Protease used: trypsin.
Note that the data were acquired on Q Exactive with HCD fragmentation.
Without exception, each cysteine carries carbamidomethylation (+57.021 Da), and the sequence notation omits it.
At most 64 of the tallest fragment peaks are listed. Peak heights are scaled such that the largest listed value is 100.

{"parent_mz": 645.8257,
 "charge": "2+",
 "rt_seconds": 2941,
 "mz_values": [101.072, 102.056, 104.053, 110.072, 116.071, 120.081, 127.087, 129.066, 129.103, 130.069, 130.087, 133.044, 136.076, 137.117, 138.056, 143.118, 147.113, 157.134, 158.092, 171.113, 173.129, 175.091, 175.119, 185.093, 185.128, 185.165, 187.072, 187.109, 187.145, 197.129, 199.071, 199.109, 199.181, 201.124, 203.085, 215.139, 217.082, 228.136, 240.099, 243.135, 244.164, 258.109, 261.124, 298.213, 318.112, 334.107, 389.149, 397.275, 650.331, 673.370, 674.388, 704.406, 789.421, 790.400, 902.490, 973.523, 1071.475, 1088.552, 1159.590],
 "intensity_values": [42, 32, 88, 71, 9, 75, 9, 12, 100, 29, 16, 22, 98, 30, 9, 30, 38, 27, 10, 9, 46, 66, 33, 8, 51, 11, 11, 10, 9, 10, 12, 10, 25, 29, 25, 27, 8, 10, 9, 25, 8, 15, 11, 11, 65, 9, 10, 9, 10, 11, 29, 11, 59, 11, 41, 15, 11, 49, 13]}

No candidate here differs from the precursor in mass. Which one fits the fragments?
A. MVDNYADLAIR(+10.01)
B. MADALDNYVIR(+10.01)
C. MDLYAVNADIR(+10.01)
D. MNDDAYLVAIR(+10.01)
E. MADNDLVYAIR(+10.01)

B: MADALDNYVIR(+10.01). b and y ions with a match: 3 for A, 12 for B, 3 for C, 3 for D and 7 for E.

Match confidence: confident
Explained peaks: {"185.128": "y1", "298.213": "y2", "397.275": "y3", "674.388": "y5", "789.421": "y6", "902.490": "y7", "973.523": "y8", "1088.552": "y9", "1159.590": "y10", "203.085": "b2", "318.112": "b3", "389.149": "b4", "175.091": "a2", "258.109": "ADA internal", "104.053": "Imm-M", "136.076": "Imm-Y"}